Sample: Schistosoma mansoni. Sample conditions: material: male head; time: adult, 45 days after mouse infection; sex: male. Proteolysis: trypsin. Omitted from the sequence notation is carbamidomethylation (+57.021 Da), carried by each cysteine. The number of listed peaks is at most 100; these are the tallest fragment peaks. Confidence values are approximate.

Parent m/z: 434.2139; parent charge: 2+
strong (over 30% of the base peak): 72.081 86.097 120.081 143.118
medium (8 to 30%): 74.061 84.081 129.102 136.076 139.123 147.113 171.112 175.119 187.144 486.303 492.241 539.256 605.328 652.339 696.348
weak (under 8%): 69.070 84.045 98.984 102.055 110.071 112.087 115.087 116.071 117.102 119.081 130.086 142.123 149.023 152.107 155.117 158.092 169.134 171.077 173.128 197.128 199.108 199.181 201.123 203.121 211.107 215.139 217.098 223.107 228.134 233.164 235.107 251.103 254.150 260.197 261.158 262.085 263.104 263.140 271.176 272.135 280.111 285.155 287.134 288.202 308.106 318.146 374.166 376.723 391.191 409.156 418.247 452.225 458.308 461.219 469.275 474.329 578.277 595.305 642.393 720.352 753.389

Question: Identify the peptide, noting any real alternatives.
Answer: FDLTSER (99%)

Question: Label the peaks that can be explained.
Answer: immonium T = 74.06, immonium E-18 = 84.05, immonium L/I = 86.10, immonium E = 102.06, immonium R-17 = 112.09, immonium F = 120.08, y1-17 = 158.09, y1 = 175.12, a2 = 235.11, b2 = 263.10, y2-17 = 287.13, y3-17 = 374.17, y3 = 391.19, y4 = 492.24, y5 = 605.33, y6 = 720.35

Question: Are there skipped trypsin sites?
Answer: Missed sites: 0.